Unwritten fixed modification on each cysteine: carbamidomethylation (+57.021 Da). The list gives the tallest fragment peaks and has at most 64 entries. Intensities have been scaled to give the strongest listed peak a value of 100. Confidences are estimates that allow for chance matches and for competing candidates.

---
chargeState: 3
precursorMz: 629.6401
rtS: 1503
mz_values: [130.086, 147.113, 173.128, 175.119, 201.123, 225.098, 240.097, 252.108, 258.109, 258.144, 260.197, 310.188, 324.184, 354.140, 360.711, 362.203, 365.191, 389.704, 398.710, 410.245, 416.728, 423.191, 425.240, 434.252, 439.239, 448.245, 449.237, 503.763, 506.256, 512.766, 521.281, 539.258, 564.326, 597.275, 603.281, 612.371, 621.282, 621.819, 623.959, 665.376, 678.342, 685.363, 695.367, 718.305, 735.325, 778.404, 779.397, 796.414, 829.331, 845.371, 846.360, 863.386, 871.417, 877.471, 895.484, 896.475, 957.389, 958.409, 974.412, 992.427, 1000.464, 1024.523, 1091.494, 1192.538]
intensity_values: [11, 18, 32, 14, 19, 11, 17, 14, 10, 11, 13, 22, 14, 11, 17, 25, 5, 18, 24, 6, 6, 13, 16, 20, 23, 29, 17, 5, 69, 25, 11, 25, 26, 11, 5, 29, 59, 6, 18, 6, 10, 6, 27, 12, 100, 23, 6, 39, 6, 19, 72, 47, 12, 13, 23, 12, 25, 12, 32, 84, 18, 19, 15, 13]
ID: AKHNLMTVEQNN[Deamidated]GSSQK (very strong)
Chemical formula: C76H127N25O29S
Theoretical neutral mass: 1885.8952 Da
Precursor mass error: +1.7 ppm
Share of listed intensity explained: 75%
Bonds covered: 11 of 16
Protein match: Serine/threonine-protein kinase PRP4 homolog (PRP4K, Q13523)
Protein positions: 609-625
Organism: Homo sapiens
Labelled peaks:
ion	m/z
y7	735.325
y9	992.427
y8-NH3	846.360
y5	506.256
y6	621.282
y8	863.386
b7	796.414
y9-H2O	974.412
TV-CO internal	173.128
b8(2+)	448.245
b6	695.367
b5	564.326
b9(2+)	512.766
y3	362.203
b7(2+)	398.710
b7-H2O	778.404
b8-H2O(2+)	439.239
b8	895.484
TV internal	201.123
b9	1024.523
y8-H2O	845.371
y1	147.113
p-NH3(3+)	623.959
b7-H2O(2+)	389.704
y4	449.237
EQ-H2O internal	240.097
y10	1091.494
HN internal	252.108
b8-H2O	877.471
y11	1192.538
y8-H2O(2+)	423.191
y7-NH3	718.305
y1-NH3	130.086
y2-NH3	258.144
b6-NH3	678.342
EQ internal	258.109
HNL internal	365.191
b9-H2O(2+)	503.763

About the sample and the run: Origin (species): Homo sapiens. Sample details: strain: HEK293T; material: cells. The sample was digested using trypsin. Which fragmentation method? HCD.